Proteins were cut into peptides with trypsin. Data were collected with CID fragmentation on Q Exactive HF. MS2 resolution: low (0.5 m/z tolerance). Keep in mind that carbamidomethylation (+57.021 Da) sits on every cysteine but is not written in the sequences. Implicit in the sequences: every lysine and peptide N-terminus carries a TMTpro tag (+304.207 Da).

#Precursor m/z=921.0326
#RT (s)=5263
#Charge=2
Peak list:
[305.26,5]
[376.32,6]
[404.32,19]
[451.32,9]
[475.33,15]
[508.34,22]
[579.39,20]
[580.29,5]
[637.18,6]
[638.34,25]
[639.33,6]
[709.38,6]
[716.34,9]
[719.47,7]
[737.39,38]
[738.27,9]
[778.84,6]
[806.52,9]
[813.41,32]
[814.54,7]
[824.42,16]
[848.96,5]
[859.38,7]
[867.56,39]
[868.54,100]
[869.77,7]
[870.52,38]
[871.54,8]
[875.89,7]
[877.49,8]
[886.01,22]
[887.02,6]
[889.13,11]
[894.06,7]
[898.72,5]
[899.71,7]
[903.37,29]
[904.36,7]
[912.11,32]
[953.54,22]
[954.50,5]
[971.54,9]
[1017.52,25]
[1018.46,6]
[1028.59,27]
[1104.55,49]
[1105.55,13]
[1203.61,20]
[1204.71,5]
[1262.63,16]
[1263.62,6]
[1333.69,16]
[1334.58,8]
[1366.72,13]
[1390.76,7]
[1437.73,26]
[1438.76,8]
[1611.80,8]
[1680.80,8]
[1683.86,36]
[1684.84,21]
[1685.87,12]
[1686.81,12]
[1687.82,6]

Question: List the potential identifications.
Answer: VAYVSFGPHAGK (confidence 99%)

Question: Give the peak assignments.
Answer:
376.32 → a1
404.32 → b1
451.32 → y1
475.33 → b2
508.34 → y2
579.39 → y3
580.29 → y3 isotope
638.34 → b3
639.33 → b3 isotope
709.38 → a4
716.34 → y4
737.39 → b4
738.27 → b4 isotope
806.52 → b5-H2O
813.41 → y5
814.54 → y5 isotope
824.42 → b5
870.52 → y6
871.54 → y6 isotope
912.11 → precursor-H2O 2+
953.54 → b6-H2O
971.54 → b6
1017.52 → y7
1018.46 → y7 isotope
1028.59 → b7
1104.55 → y8
1105.55 → y8 isotope
1203.61 → y9
1204.71 → y9 isotope
1262.63 → b9
1263.62 → b9 isotope
1333.69 → b10
1334.58 → b10 isotope
1366.72 → y10
1390.76 → b11
1437.73 → y11
1438.76 → y11 isotope